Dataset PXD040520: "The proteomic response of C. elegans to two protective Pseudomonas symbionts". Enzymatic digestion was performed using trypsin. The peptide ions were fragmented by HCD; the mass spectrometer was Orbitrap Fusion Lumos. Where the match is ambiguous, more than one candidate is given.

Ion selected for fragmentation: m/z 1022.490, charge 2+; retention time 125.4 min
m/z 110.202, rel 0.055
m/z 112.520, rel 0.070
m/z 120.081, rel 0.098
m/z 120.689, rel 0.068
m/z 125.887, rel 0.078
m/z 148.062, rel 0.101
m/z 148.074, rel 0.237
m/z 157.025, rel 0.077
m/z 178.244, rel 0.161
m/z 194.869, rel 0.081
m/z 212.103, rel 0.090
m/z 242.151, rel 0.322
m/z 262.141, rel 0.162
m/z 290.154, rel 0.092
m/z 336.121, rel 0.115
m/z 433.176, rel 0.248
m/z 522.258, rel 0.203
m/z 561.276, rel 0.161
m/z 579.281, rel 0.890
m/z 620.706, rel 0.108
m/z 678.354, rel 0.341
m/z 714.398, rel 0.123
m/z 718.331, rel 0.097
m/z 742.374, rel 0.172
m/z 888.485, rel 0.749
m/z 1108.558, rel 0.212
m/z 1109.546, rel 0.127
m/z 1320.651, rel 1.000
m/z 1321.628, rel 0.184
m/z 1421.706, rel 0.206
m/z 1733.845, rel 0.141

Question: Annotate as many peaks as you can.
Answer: y12 = 1320.651 | y5 = 579.281 | y8 = 888.485 | y6 = 678.354 | b3 = 242.151 | int. SM[+15.9949]TP = 433.176 | y13 = 1421.706 | y4 = 522.258 | y2 = 262.141 | y5-H2O = 561.276 | int. SM[+15.9949]T = 336.121 | F immonium = 120.081

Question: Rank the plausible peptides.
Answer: AAVFSM[+15.9949]TPDGYPLVGPYDK 99%

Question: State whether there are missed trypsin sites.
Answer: None present.